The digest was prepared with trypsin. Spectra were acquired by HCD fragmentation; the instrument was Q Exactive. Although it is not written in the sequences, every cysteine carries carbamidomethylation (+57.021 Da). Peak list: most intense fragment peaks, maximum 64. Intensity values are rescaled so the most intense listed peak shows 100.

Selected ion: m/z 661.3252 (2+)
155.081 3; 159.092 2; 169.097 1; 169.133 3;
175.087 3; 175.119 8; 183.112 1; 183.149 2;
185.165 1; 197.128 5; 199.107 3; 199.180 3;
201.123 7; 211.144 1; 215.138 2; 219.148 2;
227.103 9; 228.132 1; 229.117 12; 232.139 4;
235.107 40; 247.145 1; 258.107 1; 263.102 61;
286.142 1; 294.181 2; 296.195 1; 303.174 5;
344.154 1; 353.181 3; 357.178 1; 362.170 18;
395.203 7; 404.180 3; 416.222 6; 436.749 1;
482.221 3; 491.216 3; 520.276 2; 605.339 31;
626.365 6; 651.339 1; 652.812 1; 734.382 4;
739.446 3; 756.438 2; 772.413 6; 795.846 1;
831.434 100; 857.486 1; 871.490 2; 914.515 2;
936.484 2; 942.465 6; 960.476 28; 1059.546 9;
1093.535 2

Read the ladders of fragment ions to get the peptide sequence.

The precursor ion (m/z 661.3252, charge 2+) has a neutral mass of 1320.636 Da.

y series from the C-terminal end, starting value H2O + H+ (19.018):
y1 175.119: +156.101 = R
y2 232.139: +57.020 = G
y3 395.203: +163.064 = Y
y5 605.339: +210.136 = perhaps L/I + P (order unknown)
y6 734.382: +129.043 = E
y7 831.434: +97.052 = P
y8 960.476: +129.042 = E
y9 1059.546: +99.070 = V
From the end of the y ladder to the whole peptide (MH+): 262.10 = perhaps D + F, or M + M (order unknown)

b series (read from the N-terminus; start 1.007, a proton):
b2 263.102: +262.095 = perhaps D + F, or M + M (order unknown)
b3 362.170: +99.068 = V
b4 491.216: +129.046 = E

So far the sequence reads [gap 262.095]VEPE[gap 210.136]YGR, with masses in place of the unread parts.

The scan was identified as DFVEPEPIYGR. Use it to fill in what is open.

DF accounts for the 262.095 gap (calc. 262.095).
PI accounts for the 210.136 gap (calc. 210.137).
Calculated mass 1320.635 Da; observed 1320.636 Da.

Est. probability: 0.99
Fragment ions:
ion	m/z
y1	175.119
y2	232.139
y3	395.203
y5	605.339
y5++	303.174
y6	734.382
y7	831.434
y7++	416.222
y8	960.476
y9	1059.546
b2	263.102
b3	362.170
b4	491.216
y8-H2O	942.465
a2	235.107
prec-NH3++	652.812
internal PI-CO	183.149
internal EP-CO	199.107
internal VE-CO	201.123
internal PI	211.144
internal FV-CO	219.148
internal EP	227.103
internal VE	229.117
internal FV	247.145